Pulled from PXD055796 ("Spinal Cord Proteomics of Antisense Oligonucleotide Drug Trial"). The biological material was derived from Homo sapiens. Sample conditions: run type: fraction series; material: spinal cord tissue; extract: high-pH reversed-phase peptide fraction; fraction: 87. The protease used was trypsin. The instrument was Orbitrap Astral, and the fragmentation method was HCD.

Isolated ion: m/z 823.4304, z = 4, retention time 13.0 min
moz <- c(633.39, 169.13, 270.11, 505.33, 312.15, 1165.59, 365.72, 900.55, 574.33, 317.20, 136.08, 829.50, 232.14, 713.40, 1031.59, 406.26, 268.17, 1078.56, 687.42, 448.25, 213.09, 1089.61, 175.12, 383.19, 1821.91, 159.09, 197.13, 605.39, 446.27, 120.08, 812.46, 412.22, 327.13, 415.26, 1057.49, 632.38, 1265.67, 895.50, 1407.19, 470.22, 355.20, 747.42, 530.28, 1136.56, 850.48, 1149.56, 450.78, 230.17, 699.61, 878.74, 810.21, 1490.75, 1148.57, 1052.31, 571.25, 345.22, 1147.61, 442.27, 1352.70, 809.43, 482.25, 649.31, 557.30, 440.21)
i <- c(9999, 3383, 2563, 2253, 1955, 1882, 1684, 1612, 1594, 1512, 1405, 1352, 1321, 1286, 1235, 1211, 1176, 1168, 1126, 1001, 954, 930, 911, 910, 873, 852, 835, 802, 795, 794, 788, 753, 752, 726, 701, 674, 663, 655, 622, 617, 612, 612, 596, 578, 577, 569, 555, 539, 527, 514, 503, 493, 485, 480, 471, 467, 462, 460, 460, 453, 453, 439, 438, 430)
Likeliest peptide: (+304.21)-TVQPVAMGPDGLPVDASSVSNNYIQTLGR - firm
Calculated monoisotopic mass: 3289.6937 Da
Precursor error: -0.4 ppm
Intensity explained: 64%
Bond coverage: 15 of 28
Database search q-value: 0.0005
Source protein: Catenin delta-1 (CTNND1, O60716)
Organism: Homo sapiens
Ions assigned: 136.08: immonium Y, 169.13: internal PV-CO, 175.12: y1, 197.13: internal PV, 213.09: internal PD, 232.14: y2, 268.17: internal PVA, 270.11: internal GPD, 312.15: internal PVD, 345.22: y3, 383.19: internal PDGL, 406.26: b1, 446.27: y4, 470.22: internal PVDAS, 505.33: b2, 557.30: y5-NH3, 574.33: y5, 605.39: a3, 633.39: b3, 687.42: y6, 829.50: b5, 850.48: y7, 900.55: b6, 1031.59: b7, 1078.56: y9, 1148.57: y10-NH3, 1149.56: y10-NH3 13C, 1165.59: y10